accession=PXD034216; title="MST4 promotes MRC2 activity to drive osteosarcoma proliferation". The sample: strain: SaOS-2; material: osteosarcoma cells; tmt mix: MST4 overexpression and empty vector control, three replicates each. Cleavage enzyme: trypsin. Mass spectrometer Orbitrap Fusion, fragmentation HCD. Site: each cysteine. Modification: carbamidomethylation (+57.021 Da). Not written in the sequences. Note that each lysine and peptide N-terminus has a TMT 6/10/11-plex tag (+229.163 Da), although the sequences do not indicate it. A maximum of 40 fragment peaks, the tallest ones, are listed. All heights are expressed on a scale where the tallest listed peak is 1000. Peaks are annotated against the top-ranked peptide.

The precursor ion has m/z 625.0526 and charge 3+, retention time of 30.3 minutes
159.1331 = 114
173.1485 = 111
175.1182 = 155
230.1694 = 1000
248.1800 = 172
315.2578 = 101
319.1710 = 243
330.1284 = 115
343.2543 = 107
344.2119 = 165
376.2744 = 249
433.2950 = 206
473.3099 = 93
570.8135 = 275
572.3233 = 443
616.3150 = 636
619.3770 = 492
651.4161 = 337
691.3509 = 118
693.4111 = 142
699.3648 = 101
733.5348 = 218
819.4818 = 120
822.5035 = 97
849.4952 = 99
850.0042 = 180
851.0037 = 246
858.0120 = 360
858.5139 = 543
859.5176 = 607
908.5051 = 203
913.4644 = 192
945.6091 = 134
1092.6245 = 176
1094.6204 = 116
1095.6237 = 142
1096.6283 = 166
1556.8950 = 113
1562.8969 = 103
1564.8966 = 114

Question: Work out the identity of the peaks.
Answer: [(376.2744, "y1"), (733.5348, "y2"), (945.6091, "y4"), (473.3099, "y4²⁺"), (651.4161, "y7²⁺"), (344.2119, "b1"), (572.3233, "b3"), (570.8135, "b8²⁺"), (619.3770, "parent-NH3³⁺"), (230.1694, "cleaved tag")]

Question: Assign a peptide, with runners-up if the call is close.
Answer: NLDISRPDKK
Chance of being right: 99%